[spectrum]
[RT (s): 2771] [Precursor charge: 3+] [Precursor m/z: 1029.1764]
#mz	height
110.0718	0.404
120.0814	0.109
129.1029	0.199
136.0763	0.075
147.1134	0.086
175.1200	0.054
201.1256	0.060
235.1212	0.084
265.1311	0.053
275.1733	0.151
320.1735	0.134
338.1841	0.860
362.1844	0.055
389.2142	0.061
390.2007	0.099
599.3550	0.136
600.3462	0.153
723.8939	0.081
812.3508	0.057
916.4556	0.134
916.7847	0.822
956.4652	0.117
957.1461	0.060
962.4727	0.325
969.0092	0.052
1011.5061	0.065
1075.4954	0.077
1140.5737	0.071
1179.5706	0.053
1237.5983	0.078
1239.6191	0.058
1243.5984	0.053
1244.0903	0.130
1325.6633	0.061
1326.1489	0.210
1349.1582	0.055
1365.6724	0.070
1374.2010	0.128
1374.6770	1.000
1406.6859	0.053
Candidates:
1) TVHPPLEEMDFVEDYARDLVEPLN[Deamidated]GAK	tentative
Fragment annotation: y24++ = 1374.68, b3 = 338.18, y24+++ = 916.78, H immonium = 110.07, y25+++ = 962.47, y23++ = 1326.15, y1-H2O = 129.10, y6 = 600.35, y3 = 275.17, b3-H2O = 320.17, b21++ iso1 = 1244.09, F immonium = 120.08, y4 = 390.20, y1 = 147.11, internal-HP = 235.12, y13++ = 723.89, Y immonium = 136.08, y24-H2O++ = 1365.67, b2 = 201.13, b21++ = 1243.60, y17++ = 969.01

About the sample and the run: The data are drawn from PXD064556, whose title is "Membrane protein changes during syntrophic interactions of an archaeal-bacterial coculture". The study's record names Nitratidesulfovibrio vulgaris str. Hildenborough and Methanococcus maripaludis S2. Conditions of this sample: material: whole cells; medium: CCMA medium, anaerobic, 37 °C; time: stationary phase. Proteolysis: trypsin. Tandem mass spectra were obtained on Orbitrap Exploris 480 by means of HCD fragmentation.